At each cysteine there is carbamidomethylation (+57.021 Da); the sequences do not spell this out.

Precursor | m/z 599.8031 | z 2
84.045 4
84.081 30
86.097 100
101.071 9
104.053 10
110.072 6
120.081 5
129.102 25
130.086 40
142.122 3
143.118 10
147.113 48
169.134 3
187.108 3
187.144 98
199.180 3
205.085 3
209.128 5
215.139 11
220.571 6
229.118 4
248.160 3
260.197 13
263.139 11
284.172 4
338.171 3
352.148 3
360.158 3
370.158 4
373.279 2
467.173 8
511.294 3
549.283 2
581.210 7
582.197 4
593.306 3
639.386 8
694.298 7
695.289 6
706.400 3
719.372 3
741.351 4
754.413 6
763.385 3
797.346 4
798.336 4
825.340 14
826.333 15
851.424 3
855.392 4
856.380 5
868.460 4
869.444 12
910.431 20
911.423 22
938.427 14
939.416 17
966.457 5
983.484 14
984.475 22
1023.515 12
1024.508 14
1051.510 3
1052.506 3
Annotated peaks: y1 +K at 147.113 | y2 +I at 260.197 | y3 +L at 373.279 | y8 at 984.475 | y9²⁺ +L at 549.283 | b2 +TL at 215.139 | b6 at 695.289 | b7 +M at 826.333 | b8 +L at 939.416 | b9 +I at 1052.506 | y1-H2O at 129.102 | y1-NH3 at 130.086 | y8-H2O at 966.457 | a2 at 187.144 | a7 at 798.336 | a8 at 911.423 | a9 at 1024.508 | imm(K-NH3) at 84.081 | imm(L/I) at 86.097 | imm(M) at 104.053
Candidate: TLNNDIMLIK and an aluminium ion in place of three protons (+23.958 Da), position not fixed by the fragments
Confidence: 90%
Protein's organism: Bos taurus
Observed mass: 1197.592 Da

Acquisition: The proteins were cleaved with trypsin. Note that the data were acquired on Q Exactive HF with HCD fragmentation.